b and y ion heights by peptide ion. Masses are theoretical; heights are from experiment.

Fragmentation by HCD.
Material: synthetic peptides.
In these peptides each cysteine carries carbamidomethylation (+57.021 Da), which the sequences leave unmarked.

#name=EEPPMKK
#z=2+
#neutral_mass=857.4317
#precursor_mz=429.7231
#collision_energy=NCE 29
147.113  145 y1
252.154  18 y4²⁺
259.092  173 b2
275.208  105 y2
300.681  866 y5²⁺
406.248  73 y3
503.301  498 y4
600.354  999 y5
$$$$

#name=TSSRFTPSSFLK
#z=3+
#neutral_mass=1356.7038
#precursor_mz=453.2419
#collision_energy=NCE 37
147.113  999 y1
189.087  246 b2
216.614  19 b4²⁺
260.197  775 y2
339.695  199 y6²⁺
407.265  220 y3
432.220  425 b4
494.297  260 y4
579.289  494 b5
581.329  617 y5
585.319  153 y10²⁺
628.835  303 y11²⁺
678.382  720 y6
680.336  332 b6
864.421  25 b8
926.498  64 y8
951.453  101 b9
$$$$

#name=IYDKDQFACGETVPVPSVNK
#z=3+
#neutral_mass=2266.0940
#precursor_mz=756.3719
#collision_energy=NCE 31
147.113  42 y1
261.156  102 y2
272.658  27 y5²⁺
277.155  57 b2
360.224  43 y3
370.719  98 y7²⁺
392.182  26 b3
447.256  36 y4
520.277  15 b4
544.309  955 y5
571.253  25 b9²⁺
599.763  19 b10²⁺
635.304  41 b5
643.377  53 y6
714.809  20 b12²⁺
740.430  999 y7
763.362  74 b6
839.499  88 y8
910.430  88 b7
940.546  64 y9
981.468  109 b8
1126.610  42 y11
1141.498  57 b9
1198.520  21 b10
1327.562  19 b11
1428.610  19 b12
$$$$

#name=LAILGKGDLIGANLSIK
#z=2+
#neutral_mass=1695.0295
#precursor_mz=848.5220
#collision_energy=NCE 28
147.113  236 y1
185.128  228 b2
260.197  176 y2
298.213  909 b3
347.229  162 y3
411.297  162 b4
574.356  93 y5
596.413  180 b6
614.867  224 y12²⁺
643.377  240 y13²⁺
699.919  595 y14²⁺
702.414  536 y7
756.461  556 y15²⁺
768.461  158 b8
791.980  160 y16²⁺
815.499  236 y8
928.583  167 y9
994.630  164 b10
1100.631  999 y11
1228.726  237 y12
1285.747  624 y13
1398.832  197 y14
$$$$

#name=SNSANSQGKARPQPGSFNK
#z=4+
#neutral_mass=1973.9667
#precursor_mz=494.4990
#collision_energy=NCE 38
131.081  526 y2²⁺
147.113  681 y1
202.082  999 b2
261.156  448 y2
289.114  92 b3
494.247  276 b15³⁺
495.256  339 y4
501.267  245 y14³⁺
539.281  283 y15³⁺
551.294  507 y10²⁺
562.961  187 y16³⁺
591.971  194 y17³⁺
643.852  958 y12²⁺
649.330  448 y6
707.881  276 y13²⁺
751.397  397 y14²⁺
808.419  220 y15²⁺
874.442  117 y8
$$$$

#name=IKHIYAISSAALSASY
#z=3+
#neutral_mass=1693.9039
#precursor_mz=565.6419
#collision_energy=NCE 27
182.081  999 y1
242.186  34 b2
269.113  475 y2
328.200  5 b5²⁺
340.150  25 y3
363.719  19 b6²⁺
379.245  15 b3
420.261  47 b7²⁺
427.182  12 y4
463.777  16 b8²⁺
492.329  22 b4
507.293  23 b9²⁺
542.811  96 b10²⁺
578.330  292 b11²⁺
634.872  152 b12²⁺
678.388  127 b13²⁺
713.906  90 b14²⁺
726.430  156 b6
757.422  155 b15²⁺
839.514  34 b7
926.546  15 b8
1084.615  15 b10
1155.652  38 b11
$$$$

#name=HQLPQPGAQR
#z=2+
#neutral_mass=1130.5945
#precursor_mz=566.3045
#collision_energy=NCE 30
175.119  65 y1
266.125  609 b2
374.215  24 y3
377.204  97 y7²⁺
379.209  422 b3
497.775  33 y9²⁺
528.289  168 y5
604.320  80 b5
656.347  24 y6
753.400  999 y7
866.484  605 y8
957.490  22 b9
994.543  175 y9
$$$$

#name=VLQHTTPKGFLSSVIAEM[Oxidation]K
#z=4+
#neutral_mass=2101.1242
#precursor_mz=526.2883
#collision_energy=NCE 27
147.113  63 y1
213.160  60 b2
247.618  36 y4²⁺
294.148  143 y2
304.160  291 y5²⁺
353.694  31 y6²⁺
423.191  145 y3
478.277  81 b4
494.228  999 y4
555.309  34 b10²⁺
579.325  61 b5
607.312  893 y5
611.851  56 b11²⁺
655.367  75 b12²⁺
663.360  79 y12²⁺
668.359  40 y18³⁺
680.373  206 b6
698.883  348 b13²⁺
706.380  78 y6
748.417  175 b14²⁺
777.425  23 b7
793.412  32 y7
$$$$

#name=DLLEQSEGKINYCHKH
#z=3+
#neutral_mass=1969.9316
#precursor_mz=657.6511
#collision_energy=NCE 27
156.077  885 y1
229.118  639 b2
342.202  240 b3
471.245  127 b4
578.788  113 y9²⁺
643.309  190 y10²⁺
686.825  460 y11²⁺
750.854  545 y12²⁺
815.376  999 y13²⁺
815.378  999 b7
858.368  97 y6
871.918  668 y14²⁺
908.438  124 b15²⁺
$$$$

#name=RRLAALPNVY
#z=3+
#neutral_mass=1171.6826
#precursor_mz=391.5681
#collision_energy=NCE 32
157.108  7 b2²⁺
182.081  442 y1
281.150  33 y2
284.688  79 b5²⁺
341.230  487 b6²⁺
389.756  195 b7²⁺
446.777  999 b8²⁺
496.312  25 b9²⁺
568.368  29 b5
681.452  63 b6
892.548  80 b8
$$$$

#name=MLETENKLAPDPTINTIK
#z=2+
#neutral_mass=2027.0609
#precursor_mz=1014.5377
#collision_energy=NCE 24
147.113  82 y1
260.197  88 y2
475.287  84 y4
604.265  104 b5
718.308  73 b6
786.472  929 y7
827.954  281 y15²⁺
846.403  175 b7
884.943  73 b16²⁺
892.475  168 y16²⁺
941.485  218 b17²⁺
959.487  552 b8
998.552  996 y9
1030.524  999 b9
1069.589  584 y10
1182.673  462 y11
1242.604  733 b11
1553.788  94 b14
1667.831  73 b15
$$$$

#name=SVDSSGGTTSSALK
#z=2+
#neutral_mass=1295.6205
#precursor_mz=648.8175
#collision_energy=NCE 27
147.113  89 y1
187.108  427 b2
302.135  241 b3
389.167  81 b4
764.415  221 y8
821.436  497 y9
908.468  340 y10
995.500  406 y11
1110.527  999 y12
$$$$